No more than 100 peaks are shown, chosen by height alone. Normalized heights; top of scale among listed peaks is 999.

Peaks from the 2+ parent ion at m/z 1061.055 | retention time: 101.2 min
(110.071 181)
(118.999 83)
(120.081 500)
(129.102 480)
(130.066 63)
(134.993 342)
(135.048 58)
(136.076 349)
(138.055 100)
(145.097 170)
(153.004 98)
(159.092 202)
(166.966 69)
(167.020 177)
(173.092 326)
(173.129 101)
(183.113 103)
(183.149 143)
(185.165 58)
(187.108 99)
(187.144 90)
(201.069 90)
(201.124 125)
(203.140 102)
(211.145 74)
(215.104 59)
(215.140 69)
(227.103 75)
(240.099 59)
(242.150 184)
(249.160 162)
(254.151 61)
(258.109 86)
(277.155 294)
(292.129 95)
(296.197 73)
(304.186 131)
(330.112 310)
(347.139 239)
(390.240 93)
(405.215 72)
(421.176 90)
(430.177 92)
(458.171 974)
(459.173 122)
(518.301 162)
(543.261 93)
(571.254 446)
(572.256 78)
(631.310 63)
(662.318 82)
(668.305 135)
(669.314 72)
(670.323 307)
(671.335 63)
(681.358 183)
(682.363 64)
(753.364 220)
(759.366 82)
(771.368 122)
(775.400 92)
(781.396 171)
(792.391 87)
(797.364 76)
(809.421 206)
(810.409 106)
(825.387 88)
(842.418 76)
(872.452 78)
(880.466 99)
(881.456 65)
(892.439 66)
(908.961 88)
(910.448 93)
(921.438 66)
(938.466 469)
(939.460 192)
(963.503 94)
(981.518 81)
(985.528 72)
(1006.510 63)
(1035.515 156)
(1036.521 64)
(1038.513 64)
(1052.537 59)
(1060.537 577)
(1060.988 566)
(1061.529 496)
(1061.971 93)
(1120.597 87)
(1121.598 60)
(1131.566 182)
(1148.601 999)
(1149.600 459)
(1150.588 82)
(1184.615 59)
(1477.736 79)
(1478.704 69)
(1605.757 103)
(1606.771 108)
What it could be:
1. YLLQYQEPIPCEQLVTAL, almost certain
Mods: none
Molecular formula: C98H153N21O29S
Monoisotopic mass: 2120.0864 Da
Order not fixed by the main ion series: Y1-L2, P10-Q13, L14-V15, A17-L18
Fragment annotation:
1148.601  b9
458.171  PCEQ internal
938.466  b7
1149.600  b9 M+1
571.254  PCEQL internal
136.076  immonium Y
330.112  PCE internal
670.323  PCEQLV internal
277.155  b2
809.421  b6
681.358  b5
1131.566  b9-NH3
249.160  a2
518.301  b4
1035.515  b8
668.305  PIPCEQ internal
304.186  y3
459.173  PCEQ internal M+1
1606.771  b13 M+1
1605.757  b13
203.140  y2
390.240  b3
421.176  YQE internal
792.391  b6-NH3
572.256  PCEQL internal M+1
405.215  LQY internal
669.314  PIPCEQ internal M+1
921.438  b7-NH3
682.363  b5 M+1
1036.521  b8 M+1
1052.537  prec-NH3^2+

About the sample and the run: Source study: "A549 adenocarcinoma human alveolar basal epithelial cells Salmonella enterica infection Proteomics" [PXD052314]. The study covers Escherichia coli and Homo sapiens. Experimental condition: strain: A549; material: cells. Digestion protocol: none (no protease). MS instrument: Orbitrap Exploris 480 | fragmentation: HCD.